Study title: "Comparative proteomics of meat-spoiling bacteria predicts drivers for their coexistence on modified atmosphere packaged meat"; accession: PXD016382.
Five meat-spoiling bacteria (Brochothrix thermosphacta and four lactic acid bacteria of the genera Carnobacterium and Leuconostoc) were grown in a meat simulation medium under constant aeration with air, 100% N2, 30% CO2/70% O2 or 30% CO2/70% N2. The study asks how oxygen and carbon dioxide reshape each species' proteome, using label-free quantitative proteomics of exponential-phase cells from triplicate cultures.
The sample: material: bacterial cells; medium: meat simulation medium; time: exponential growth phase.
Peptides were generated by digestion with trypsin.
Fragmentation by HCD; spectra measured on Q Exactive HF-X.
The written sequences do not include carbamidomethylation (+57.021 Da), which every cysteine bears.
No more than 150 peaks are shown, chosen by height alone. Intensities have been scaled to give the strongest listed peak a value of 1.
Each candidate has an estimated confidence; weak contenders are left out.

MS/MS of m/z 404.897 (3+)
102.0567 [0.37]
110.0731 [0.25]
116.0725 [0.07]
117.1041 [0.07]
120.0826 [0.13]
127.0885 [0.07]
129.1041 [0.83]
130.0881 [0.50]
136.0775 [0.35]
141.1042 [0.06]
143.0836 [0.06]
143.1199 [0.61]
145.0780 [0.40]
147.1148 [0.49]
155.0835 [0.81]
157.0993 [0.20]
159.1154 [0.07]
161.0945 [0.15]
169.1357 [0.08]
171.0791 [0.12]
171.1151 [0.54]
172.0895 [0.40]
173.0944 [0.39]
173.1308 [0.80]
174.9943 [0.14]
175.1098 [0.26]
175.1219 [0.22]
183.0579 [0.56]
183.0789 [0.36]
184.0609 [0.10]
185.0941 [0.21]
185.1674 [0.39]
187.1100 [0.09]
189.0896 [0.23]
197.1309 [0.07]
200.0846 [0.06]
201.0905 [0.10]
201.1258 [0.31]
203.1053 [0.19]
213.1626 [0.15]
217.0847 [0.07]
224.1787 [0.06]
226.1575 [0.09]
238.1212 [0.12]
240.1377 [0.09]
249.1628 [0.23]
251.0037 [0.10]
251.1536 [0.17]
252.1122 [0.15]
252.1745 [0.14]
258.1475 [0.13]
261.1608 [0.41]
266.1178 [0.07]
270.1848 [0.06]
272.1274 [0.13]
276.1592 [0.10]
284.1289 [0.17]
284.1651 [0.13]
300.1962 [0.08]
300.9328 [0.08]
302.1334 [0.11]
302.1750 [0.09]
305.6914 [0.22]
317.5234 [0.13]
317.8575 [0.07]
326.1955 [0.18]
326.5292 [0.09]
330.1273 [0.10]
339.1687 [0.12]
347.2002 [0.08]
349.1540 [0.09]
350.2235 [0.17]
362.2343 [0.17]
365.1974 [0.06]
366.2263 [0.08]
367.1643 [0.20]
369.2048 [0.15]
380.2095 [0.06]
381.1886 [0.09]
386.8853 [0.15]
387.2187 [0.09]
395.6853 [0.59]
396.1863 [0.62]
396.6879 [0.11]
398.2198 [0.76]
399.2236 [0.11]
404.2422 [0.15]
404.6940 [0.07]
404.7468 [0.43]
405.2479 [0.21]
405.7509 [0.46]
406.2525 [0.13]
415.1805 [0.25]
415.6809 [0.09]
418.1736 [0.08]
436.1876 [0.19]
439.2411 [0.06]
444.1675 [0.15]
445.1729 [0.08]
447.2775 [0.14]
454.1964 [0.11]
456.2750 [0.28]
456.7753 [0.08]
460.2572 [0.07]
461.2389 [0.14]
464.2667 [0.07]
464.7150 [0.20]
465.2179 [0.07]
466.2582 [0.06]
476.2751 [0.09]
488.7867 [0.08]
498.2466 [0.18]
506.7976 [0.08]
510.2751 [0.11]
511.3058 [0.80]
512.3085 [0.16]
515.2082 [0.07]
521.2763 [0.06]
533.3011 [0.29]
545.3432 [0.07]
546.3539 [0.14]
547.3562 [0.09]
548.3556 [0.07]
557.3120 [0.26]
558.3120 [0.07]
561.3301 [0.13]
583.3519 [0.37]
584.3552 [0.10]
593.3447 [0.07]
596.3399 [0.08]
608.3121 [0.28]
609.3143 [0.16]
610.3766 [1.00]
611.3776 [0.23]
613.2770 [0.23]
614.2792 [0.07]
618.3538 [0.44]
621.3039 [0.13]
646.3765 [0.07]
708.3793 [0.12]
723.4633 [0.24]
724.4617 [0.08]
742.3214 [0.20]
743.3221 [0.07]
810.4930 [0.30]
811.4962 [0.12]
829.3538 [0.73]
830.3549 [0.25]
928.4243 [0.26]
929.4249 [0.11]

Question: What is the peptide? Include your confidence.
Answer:
  EATTSIVLHNK (prob. 0.90)
  EATTSLVLHNK (prob. 0.10)
The sequence fits with Ile and with Leu.

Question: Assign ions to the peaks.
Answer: 102.0567 [a1], 110.0731 [imm(H)], 129.1041 [y1-18], 130.0881 [y1-17], 147.1148 [y1], 183.0789 [b2-18], 201.0905 [b2], 261.1608 [y2], 284.1289 [b3-18], 284.1651 [internal TSI-18], 300.1962 [internal SIV], 302.1750 [internal TSI], 305.6914 [y5^2+], 350.2235 [internal VLH], 362.2343 [y6^2+], 365.1974 [internal LHN], 380.2095 [y3-18], 381.1886 [y3-17], 398.2198 [y3], 399.2236 [y3 M+1], 456.2750 [y8^2+], 456.7753 [y8^2+ M+1], 464.2667 [internal VLHN], 506.7976 [y9^2+], 511.3058 [y4], 512.3085 [y4 M+1], 593.3447 [y5-17], 610.3766 [y5], 611.3776 [y5 M+1], 723.4633 [y6], 724.4617 [y6 M+1], 810.4930 [y7], 811.4962 [y7 M+1]

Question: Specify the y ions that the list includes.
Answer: y1, y2, y3, y4, y5, y6, y7, y8 and y9.

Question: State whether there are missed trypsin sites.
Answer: The peptide contains none.

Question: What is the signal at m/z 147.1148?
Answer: You are looking at y1 at m/z 147.1148, which corresponds to the last residue (K), charge 1+.